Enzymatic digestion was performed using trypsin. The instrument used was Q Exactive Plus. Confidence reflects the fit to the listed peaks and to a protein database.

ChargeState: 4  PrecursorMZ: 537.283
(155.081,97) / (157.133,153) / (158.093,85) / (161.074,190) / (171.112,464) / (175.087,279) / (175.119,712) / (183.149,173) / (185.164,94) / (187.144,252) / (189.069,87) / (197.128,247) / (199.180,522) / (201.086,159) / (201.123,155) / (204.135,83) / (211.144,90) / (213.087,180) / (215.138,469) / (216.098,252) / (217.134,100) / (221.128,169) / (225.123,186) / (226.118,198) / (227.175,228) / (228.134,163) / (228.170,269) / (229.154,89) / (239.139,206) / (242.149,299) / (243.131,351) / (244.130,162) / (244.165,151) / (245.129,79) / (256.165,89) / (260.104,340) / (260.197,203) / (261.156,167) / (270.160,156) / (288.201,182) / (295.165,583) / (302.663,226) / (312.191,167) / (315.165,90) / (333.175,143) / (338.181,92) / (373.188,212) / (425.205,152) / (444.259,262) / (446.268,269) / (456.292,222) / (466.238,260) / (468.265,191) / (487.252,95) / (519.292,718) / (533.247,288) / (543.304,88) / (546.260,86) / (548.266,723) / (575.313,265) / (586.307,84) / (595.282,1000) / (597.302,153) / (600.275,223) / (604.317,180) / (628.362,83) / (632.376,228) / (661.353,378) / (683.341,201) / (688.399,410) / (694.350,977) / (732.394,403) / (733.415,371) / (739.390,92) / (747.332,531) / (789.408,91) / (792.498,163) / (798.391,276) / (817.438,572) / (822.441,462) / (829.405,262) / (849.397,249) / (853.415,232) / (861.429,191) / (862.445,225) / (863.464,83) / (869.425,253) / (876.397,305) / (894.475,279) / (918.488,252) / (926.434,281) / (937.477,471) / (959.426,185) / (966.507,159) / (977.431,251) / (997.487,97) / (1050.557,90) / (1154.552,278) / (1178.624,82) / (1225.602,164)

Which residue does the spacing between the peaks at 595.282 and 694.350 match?
The gap comes to 99.068. The residue that fits is valine (V), residue mass 99.068.

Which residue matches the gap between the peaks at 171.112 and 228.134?
A gap of 57.022 fits glycine (G), residue mass 57.021.

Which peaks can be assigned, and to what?
y1 175.12
y2 338.18
y3 466.24
y4 595.28
y5 694.35
y6 822.44
y7 937.48
y8 1050.56
y9 1178.62
y14++ 894.48
b2 171.11
b3 228.13
y1-NH3 158.09
b7-NH3 739.39
internal AGM 260.10
internal MLQ 373.19

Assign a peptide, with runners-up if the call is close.
1. VAGMLQRPDQLDKVEQYR (0.99)

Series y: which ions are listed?
y1, y2, y3, y4, y5, y6, y7, y8, y9 and y14.